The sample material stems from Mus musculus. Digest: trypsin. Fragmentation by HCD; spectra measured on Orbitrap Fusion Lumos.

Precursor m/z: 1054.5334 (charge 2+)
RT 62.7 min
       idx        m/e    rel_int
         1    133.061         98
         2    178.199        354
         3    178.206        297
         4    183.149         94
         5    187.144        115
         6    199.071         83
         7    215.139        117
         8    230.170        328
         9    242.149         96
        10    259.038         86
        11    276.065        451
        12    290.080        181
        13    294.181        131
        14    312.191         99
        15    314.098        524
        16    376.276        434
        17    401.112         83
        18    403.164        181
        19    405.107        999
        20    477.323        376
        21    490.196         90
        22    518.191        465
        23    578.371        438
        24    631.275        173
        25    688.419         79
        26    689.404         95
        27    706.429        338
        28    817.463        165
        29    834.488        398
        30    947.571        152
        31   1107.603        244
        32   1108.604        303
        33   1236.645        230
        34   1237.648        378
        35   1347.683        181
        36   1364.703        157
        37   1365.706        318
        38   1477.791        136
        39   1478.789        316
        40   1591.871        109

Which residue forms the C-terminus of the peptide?
Lysine [K].

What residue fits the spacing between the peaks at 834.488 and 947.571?
Between the peaks lies a gap of 113.083, matching leucine or isoleucine (L/I), for which the residue mass is 113.084.

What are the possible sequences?
1. DC[Carbamidomethyl]ELLLQEC[Carbamidomethyl]IQQTTK[TMT6plex] (prob. 0.99)

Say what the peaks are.
405.107 (b3) | 518.191 (b4) | 276.065 (b2) | 578.371 (y3) | 376.276 (y1) | 834.488 (y5) | 477.323 (y2) | 706.429 (y4) | 230.170 (tag ion) | 1108.604 (y7 iso1) | 1107.603 (y7) | 1236.645 (y8) | 403.164 (internal C[Carbamidomethyl]EL) | 1347.683 (y9-NH3) | 290.080 (internal C[Carbamidomethyl]E) | 631.275 (b5) | 817.463 (y5-NH3) | 1364.703 (y9) | 947.571 (y6) | 1477.791 (y10) | 242.149 (internal LQ) | 689.404 (y4-NH3) | 490.196 (a4) | 688.419 (y4-H2O)